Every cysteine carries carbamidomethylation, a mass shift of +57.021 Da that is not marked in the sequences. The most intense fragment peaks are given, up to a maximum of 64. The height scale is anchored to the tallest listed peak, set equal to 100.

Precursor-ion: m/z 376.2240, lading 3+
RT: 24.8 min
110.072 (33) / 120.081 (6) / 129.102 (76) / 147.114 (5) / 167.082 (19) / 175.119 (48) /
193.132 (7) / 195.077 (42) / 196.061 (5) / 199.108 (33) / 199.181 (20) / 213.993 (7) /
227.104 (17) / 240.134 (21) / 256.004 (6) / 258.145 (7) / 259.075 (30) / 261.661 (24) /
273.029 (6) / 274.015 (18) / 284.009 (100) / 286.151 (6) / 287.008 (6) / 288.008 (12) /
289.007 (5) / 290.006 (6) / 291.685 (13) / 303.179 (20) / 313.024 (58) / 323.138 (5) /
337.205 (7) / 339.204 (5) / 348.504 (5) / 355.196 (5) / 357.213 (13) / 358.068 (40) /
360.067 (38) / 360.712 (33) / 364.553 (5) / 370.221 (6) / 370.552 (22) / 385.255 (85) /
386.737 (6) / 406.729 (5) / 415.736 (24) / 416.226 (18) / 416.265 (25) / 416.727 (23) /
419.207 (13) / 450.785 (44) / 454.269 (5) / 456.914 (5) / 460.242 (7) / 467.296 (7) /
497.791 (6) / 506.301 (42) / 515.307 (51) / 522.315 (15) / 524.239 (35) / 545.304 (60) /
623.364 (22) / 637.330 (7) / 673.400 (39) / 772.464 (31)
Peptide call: PEKVKELQR (confidence 0.99)
Modifications: none
Monoisotopic mass: 1125.6506 Da
Explained intensity: 35%
Source protein: NAD-dependent protein lipoamidase sirtuin-4, mitochondrial (SIRT4, Q9Y6E7)
Location: 41-49
Protein's organism: Homo sapiens
Observed mass: 1125.650 Da
Order not shown by the fragments: none
Peaks accounted for: 175.119 is y1; 199.108 is a2; 227.104 is b2; 286.151 is y2-NH3; 291.685 is b5++; 303.179 is y2; 337.205 is y5++; 339.204 is internal EKV-H2O; 355.196 is b3; 357.213 is internal EKV; 370.221 is p-H2O+++; 370.552 is p-NH3+++; 386.737 is y6++; 416.265 is y3; 450.785 is y7++; 454.269 is b4; 506.301 is y8-H2O++; 515.307 is y8++; 545.304 is y4; 673.400 is y5; 772.464 is y6

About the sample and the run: Species: Homo sapiens. Fragmentation mode: HCD.